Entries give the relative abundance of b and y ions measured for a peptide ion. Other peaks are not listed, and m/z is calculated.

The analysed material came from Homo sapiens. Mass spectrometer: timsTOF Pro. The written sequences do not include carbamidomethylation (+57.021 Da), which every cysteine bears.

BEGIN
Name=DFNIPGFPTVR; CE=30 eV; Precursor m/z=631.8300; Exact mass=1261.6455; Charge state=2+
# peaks
263.1026: 94% "b2"
377.1456: 100% "b3"
472.2878: 50% "y4"
490.2296: 82% "b4"
676.3777: 51% "y6"
773.4305: 82% "y7"
END

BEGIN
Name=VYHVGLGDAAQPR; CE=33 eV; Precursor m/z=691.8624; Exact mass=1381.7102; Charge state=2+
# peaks
400.1979: 72% "b3"
471.2674: 59% "y4"
499.2664: 100% "b4"
542.3045: 38% "y5"
556.2878: 61% "b5"
657.3315: 38% "y6"
714.3529: 84% "y7"
827.4370: 16% "y8"
884.4584: 74% "y9"
983.4945: 56% "b10"
983.5269: 84% "y10"
1111.5531: 80% "b11"
1120.5858: 51% "y11"
END

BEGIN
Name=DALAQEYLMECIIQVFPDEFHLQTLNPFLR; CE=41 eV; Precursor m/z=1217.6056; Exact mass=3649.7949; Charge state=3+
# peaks
371.1925: 60% "b4"
499.2511: 56% "b5"
532.3242: 59% "y4"
619.8538: 43% "y10(2+)"
628.2937: 26% "b6"
791.3570: 13% "b7"
863.9492: 74% "y14(2+)"
904.4411: 47% "b8"
937.4834: 74% "y15(2+)"
987.0176: 100% "y16(2+)"
988.5574: 36% "y8"
1035.4816: 33% "b9"
1051.0469: 69% "y17(2+)"
1164.1310: 79% "y19(2+)"
1164.5242: 90% "b10"
1244.1462: 64% "y20(2+)"
1308.6676: 71% "y21(2+)"
1324.5548: 33% "b11"
1374.1879: 94% "y22(2+)"
1430.7299: 17% "y23(2+)"
1512.2615: 31% "y24(2+)"
1514.8114: 47% "y12"
1550.7229: 13% "b13"
1576.7828: 29% "y25(2+)"
1640.8121: 27% "y26(2+)"
END

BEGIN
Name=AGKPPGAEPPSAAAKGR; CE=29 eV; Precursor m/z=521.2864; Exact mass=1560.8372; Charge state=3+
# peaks
257.1608: 31% "b3"
354.2136: 17% "b4"
427.7458: 59% "y9(2+)"
451.2664: 12% "b5"
556.2964: 35% "y12(2+)"
604.8228: 66% "y13(2+)"
653.3491: 100% "y14(2+)"
708.3675: 18% "b8"
757.4315: 39% "y8"
805.4203: 11% "b9"
854.4843: 28% "y9"
902.4730: 21% "b10"
983.5269: 44% "y10"
1111.5854: 23% "y12"
1208.6382: 18% "y13"
END

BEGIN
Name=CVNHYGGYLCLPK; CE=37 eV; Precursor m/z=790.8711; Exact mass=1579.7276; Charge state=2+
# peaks
244.1656: 100% "y2"
357.2496: 99% "y3"
374.1493: 26% "b3"
511.2082: 68% "b4"
517.2803: 74% "y4"
630.3643: 21% "y5"
674.2715: 71% "b5"
731.2930: 74% "b6"
793.4277: 51% "y6"
850.4492: 21% "y7"
907.4706: 46% "y8"
951.3777: 40% "b8"
1064.4618: 46% "b9"
1070.5339: 27% "y9"
1207.5929: 32% "y10"
1224.4924: 44% "b10"
1321.6357: 72% "y11"
1337.5765: 66% "b11"
END

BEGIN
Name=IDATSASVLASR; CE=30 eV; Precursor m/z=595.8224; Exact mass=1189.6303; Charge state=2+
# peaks
229.1183: 37% "b2"
262.1510: 40% "y2"
300.1554: 50% "b3"
333.1881: 20% "y3"
401.2031: 48% "b4"
446.2722: 78% "y4"
488.2351: 58% "b5"
545.3406: 41% "y5"
559.2722: 58% "b6"
632.3726: 100% "y6"
646.3043: 15% "b7"
703.4097: 73% "y7"
745.3727: 19% "b8"
790.4418: 92% "y8"
858.4567: 24% "b9"
891.4894: 86% "y9"
929.4938: 24% "b10"
962.5266: 49% "y10"
1077.5535: 54% "y11"
END

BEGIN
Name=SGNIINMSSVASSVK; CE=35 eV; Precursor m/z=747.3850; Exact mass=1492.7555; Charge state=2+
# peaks
259.1037: 10% "b3"
333.2133: 67% "y3"
372.1878: 70% "b4"
420.2453: 64% "y4"
485.2718: 61% "b5"
491.2824: 63% "y5"
590.3508: 25% "y6"
599.3148: 49% "b6"
677.3828: 31% "y7"
730.3552: 37% "b7"
764.4149: 69% "y8"
817.3873: 37% "b8"
895.4553: 46% "y9"
1009.4983: 89% "y10"
1122.5823: 100% "y11"
END

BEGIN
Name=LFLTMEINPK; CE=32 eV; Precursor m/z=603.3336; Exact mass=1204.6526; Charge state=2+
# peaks
261.1598: 88% "b2"
374.2438: 15% "b3"
471.2926: 29% "y4"
600.3351: 13% "y5"
731.3756: 68% "y6"
735.3746: 29% "b6"
832.4233: 85% "y7"
945.5074: 100% "y8"
END

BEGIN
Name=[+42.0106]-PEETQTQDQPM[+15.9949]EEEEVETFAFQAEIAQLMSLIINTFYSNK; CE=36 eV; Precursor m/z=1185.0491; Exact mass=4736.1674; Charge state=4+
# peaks
348.1877: 32% "y3"
511.2511: 55% "y4"
856.3683: 22% "b7"
873.4101: 21% "y7"
986.4942: 12% "y8"
1099.5782: 19% "y9"
1299.6943: 100% "y11"
END